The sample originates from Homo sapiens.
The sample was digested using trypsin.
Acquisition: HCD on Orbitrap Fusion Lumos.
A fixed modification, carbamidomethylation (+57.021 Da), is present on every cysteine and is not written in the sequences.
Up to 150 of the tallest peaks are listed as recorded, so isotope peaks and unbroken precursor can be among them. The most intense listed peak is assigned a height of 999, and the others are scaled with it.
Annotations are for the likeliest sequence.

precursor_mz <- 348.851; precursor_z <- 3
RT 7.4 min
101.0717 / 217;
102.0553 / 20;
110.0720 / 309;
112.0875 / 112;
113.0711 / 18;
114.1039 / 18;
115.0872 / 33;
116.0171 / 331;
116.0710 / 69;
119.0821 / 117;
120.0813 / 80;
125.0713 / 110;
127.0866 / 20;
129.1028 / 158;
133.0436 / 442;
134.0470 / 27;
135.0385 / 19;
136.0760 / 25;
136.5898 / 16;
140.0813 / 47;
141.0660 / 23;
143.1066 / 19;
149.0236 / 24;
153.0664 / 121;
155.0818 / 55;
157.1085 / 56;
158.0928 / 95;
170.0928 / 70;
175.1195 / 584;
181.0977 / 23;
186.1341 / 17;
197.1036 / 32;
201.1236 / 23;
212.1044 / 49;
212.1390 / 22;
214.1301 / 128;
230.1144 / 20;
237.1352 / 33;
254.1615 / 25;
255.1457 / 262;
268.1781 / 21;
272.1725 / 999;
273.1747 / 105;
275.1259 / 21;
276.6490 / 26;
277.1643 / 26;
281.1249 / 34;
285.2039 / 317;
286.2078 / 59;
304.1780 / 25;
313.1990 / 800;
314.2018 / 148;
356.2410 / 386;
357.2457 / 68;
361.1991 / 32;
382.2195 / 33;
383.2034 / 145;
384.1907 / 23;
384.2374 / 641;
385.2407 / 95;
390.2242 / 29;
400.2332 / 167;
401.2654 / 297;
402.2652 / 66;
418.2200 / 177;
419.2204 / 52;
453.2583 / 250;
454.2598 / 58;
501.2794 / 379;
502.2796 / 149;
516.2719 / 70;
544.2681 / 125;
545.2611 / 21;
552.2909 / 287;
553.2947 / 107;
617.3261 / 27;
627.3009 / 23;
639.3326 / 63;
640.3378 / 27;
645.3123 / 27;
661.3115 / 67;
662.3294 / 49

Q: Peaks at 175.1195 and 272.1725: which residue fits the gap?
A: The gap is 97.0530, which matches proline (P), residue mass 97.0528.

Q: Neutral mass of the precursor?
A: 1043.531 Da = 3 × (m/z − 1.00728).

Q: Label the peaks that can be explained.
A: 175.12 -> y1, 272.17 -> y2, 136.59 -> y2++, 400.23 -> y3, 501.28 -> y4, 661.31 -> y5, 214.13 -> b2, 313.20 -> b3, 384.24 -> b4, 544.27 -> b5, 645.31 -> b6, 157.11 -> y1-H2O, 158.09 -> y1-NH3, 254.16 -> y2-H2O, 255.15 -> y2-NH3, 382.22 -> y3-H2O, 383.20 -> y3-NH3, 197.10 -> b2-NH3, 627.30 -> b6-H2O, 186.13 -> a2, 285.20 -> a3, 356.24 -> a4, 516.27 -> a5, 212.10 -> internal-TQ-H2O, 230.11 -> internal-TQ, 101.07 -> imm(Q), 112.09 -> imm(R-NH3), 133.04 -> imm(C(cam)), 134.05 -> imm(C(cam)) M+1, 273.17 -> y2 M+1, 286.21 -> a3 M+1, 314.20 -> b3 M+1, 357.25 -> a4 M+1, 385.24 -> b4 M+1, 502.28 -> y4 M+1

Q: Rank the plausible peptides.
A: RGVACTQPR (0.99)

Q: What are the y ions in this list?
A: y1, y2, y3, y4 and y5.

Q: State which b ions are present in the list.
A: b2, b3, b4, b5 and b6.

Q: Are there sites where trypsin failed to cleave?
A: Missed sites: 1, after R1.

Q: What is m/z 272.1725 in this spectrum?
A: The signal at m/z 272.1725 corresponds to y2, namely the last 2 residues (PR), charge 1+.